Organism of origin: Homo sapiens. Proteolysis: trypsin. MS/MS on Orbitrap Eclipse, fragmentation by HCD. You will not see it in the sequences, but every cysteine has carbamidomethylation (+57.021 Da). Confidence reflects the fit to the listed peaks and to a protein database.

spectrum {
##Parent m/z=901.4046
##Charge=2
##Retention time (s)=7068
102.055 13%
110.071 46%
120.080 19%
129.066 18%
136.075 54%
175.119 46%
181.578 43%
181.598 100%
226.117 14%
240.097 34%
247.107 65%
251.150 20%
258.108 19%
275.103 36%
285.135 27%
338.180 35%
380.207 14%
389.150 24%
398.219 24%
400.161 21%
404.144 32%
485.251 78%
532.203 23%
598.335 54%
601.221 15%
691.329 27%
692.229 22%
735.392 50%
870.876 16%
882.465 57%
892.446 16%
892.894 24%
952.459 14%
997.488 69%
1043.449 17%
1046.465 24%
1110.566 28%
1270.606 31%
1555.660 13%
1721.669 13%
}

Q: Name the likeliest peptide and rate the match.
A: (-17.03)-QYEQCLDFHLFYR
Confidence: high, 99%

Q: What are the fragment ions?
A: 102.055 [immonium E]; 110.071 [immonium H]; 120.080 [immonium F]; 136.075 [immonium Y]; 175.119 [y1]; 240.097 [internal-EQ-H2O]; 247.107 [a2]; 251.150 [internal-HL]; 258.108 [internal-EQ]; 275.103 [b2]; 285.135 [internal-FH]; 338.180 [y2]; 389.150 [internal-CLD]; 398.219 [internal-FHL]; 400.161 [internal-DFH]; 404.144 [b3]; 485.251 [y3]; 532.203 [b4]; 598.335 [y4]; 692.229 [b5]; 735.392 [y5]; 882.465 [y6]; 892.894 [p-NH3^2]; 997.488 [y7]; 1110.566 [y8]; 1270.606 [y9]

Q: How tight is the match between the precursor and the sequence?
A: Theoretical m/z = 901.4038, thus error = +0.9 ppm.